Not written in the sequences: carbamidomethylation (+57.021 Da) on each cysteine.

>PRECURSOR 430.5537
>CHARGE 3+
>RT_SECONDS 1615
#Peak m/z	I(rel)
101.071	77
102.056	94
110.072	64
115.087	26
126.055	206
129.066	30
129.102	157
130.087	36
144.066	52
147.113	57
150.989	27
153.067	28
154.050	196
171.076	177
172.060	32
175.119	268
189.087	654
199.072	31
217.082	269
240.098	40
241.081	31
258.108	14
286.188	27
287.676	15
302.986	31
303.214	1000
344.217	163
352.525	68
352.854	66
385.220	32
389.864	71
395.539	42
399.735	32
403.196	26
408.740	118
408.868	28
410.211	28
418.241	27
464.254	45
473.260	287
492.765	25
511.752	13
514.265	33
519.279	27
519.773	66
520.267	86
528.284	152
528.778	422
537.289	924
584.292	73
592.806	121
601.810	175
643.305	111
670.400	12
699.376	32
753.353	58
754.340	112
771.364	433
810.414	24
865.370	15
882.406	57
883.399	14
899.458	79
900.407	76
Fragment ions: 101.071 imm Q, 102.056 imm E, 175.119 y1, 189.087 a2, 199.072 b2-H2O, 217.082 b2, 240.098 int(EQ-H2O), 258.108 int(EQ), 286.188 y2-NH3, 287.676 y4²⁺, 303.214 y2, 344.217 y5²⁺, 385.220 int(LRD), 399.735 y6-H2O²⁺, 408.740 y6²⁺, 418.241 y3, 464.254 y7-H2O²⁺, 473.260 y7²⁺, 514.265 int(ELRD), 528.284 y8-H2O²⁺, 528.778 y8-NH3²⁺, 537.289 y8²⁺, 592.806 y9-H2O²⁺, 601.810 y9²⁺, 670.400 y5-NH3
First choice: SEQEELRDKR (99%)
Chemical formula: C51H88N18O21
Calculated monoisotopic mass: 1288.6371 Da
Precursor mass error: +1.6 ppm
Bonds covered: 9 of 9
Protein match: Protein KRI1 homolog (KRI1, Q8N9T8)
Species: Homo sapiens
Residues the ladder does not order: none

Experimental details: Source organism: Homo sapiens. Conditions of this sample: strain: HCC1937; material: cells; extract: HLA class I bound peptides (immunoprecipitation); method: Q Exactive. Fragmentation type: HCD.